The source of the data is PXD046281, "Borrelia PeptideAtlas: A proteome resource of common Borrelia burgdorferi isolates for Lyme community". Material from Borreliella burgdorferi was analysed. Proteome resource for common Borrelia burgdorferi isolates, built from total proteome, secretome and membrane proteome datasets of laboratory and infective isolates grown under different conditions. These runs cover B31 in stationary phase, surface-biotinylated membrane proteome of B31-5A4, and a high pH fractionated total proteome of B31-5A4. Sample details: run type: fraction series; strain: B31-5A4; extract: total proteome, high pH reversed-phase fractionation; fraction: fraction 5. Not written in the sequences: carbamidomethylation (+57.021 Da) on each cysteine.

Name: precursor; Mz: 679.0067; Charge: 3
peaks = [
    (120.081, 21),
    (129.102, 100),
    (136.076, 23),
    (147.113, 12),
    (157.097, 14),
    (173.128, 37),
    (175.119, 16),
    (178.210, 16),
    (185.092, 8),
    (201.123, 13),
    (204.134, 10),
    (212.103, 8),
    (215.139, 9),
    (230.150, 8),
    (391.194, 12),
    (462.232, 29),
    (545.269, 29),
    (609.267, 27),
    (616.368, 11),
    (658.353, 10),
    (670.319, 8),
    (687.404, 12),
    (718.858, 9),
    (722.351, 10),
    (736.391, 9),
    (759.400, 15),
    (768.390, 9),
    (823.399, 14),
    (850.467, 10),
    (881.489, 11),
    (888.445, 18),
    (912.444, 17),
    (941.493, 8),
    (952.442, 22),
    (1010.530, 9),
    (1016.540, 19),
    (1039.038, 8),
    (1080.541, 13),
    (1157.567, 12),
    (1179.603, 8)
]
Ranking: {"(ac)-E(pyro)FAKVEQVKETLM(ox)ASER": "confident, 99%"}
Molecular formula: C88H143N23O30S; Theoretical neutral mass: 2034.0092 Da; Explained intensity: 45%; Backbone bonds with an ion: 12 of 16; Observed mass: 2033.998 Da
Annotation: 462.232 [y4], 545.269 [y5-64], 609.267 [y5], 952.442 [y8], 120.081 [immonium F], 1016.540 [y9-64], 888.445 [y8-64], 175.119 [y1], 759.400 [y7-64], 823.399 [y7], 1080.541 [y9], 391.194 [y3], 658.353 [y6-64], 722.351 [y6], 736.391 [y13-64^2], 718.858 [y12^2], 768.390 [y13^2], 1179.603 [y10], 941.493 [y16^2]